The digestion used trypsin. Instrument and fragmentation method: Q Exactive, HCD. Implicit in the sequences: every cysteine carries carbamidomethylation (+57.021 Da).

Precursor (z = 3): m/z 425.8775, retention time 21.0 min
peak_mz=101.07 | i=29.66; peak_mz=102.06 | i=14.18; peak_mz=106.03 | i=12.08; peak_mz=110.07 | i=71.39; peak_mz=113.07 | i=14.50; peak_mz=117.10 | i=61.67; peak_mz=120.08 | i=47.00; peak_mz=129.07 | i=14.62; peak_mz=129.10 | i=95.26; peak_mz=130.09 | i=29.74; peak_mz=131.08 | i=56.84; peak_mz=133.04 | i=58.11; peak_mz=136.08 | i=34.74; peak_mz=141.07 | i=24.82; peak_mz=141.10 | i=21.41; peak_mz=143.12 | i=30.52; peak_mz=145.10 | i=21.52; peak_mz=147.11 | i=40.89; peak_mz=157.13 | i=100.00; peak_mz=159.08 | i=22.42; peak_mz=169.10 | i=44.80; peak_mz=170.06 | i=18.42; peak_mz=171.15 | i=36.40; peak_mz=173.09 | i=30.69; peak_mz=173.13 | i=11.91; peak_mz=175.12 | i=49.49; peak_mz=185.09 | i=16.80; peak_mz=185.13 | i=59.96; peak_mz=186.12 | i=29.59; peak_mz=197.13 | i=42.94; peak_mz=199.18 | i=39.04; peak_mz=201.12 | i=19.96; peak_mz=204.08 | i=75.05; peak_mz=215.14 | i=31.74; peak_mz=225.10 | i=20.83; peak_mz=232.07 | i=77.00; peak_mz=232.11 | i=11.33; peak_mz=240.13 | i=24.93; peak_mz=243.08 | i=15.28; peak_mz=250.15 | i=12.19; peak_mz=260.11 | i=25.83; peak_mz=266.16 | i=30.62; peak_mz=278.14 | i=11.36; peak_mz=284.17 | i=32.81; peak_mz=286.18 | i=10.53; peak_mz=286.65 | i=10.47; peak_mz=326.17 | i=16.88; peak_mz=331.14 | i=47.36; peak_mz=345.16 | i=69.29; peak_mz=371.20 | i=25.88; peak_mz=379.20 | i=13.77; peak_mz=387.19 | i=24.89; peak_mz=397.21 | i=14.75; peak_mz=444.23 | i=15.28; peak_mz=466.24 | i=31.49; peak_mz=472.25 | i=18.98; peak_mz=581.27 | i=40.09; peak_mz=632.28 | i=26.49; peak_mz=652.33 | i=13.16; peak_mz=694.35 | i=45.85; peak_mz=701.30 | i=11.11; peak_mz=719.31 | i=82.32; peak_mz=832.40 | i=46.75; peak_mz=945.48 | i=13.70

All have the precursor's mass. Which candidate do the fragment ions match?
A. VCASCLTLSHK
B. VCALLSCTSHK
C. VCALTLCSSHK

B - VCALLSCTSHK.

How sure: secure
Marked peaks:
| m/z | ion |
|---|---|
| 147.11 | y1 |
| 284.17 | y2 |
| 371.20 | y3 |
| 472.25 | y4 |
| 632.28 | y5 |
| 719.31 | y6 |
| 832.40 | y7 |
| 945.48 | y8 |
| 260.11 | b2 |
| 331.14 | b3 |
| 444.23 | b4 |
| 129.10 | y1-H2O |
| 130.09 | y1-NH3 |
| 266.16 | y2-H2O |
| 701.30 | y6-H2O |
| 232.11 | a2 |
| 345.16 | internal-CAL |
| 110.07 | immonium H |
| 133.04 | immonium C(cam) |